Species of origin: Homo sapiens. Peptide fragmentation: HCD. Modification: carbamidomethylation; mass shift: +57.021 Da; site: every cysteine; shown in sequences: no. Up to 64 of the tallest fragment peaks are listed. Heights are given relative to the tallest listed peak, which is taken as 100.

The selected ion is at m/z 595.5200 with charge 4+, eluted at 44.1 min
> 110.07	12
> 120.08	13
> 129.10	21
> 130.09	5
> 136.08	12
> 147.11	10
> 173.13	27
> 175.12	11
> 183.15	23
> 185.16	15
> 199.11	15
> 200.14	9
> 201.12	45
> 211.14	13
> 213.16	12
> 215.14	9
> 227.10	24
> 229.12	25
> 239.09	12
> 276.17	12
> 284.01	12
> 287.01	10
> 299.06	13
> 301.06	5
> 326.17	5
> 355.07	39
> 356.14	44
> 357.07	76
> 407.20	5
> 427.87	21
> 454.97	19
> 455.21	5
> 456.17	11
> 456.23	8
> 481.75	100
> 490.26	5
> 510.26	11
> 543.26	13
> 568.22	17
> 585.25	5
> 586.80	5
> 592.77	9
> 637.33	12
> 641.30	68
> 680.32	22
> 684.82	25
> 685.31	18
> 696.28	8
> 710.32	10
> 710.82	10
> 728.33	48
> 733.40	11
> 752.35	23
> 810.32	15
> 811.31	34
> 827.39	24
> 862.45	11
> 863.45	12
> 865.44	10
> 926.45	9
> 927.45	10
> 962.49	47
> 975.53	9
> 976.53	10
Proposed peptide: PEEPDQNLSSPEEVFHSGHSR isolated at M+1
Estimated confidence: highly likely
Theoretical neutral mass: 2377.0571 Da
Share of listed intensity explained: 35%
Cleavages seen: 15 of 20
From protein: Early estrogen-induced gene 1 protein (EEIG1, Q5T9C2)
Precursor neutral mass: 2378.051 Da (M+1 peak)
Annotated peaks: 110.07 imm. H; 120.08 imm. F; 175.12 y1; 199.11 a2; 227.10 b2; 356.14 b3; 427.87 y11^3; 455.21 y8-NH3^2; 456.23 y4; 543.26 y5; 568.22 b5; 592.77 y10^2; 641.30 y11^2; 680.32 y6; 684.82 y12^2; 696.28 b6; 728.33 y13^2; 810.32 b7; 827.39 y7; 926.45 y8; 927.45 y8+i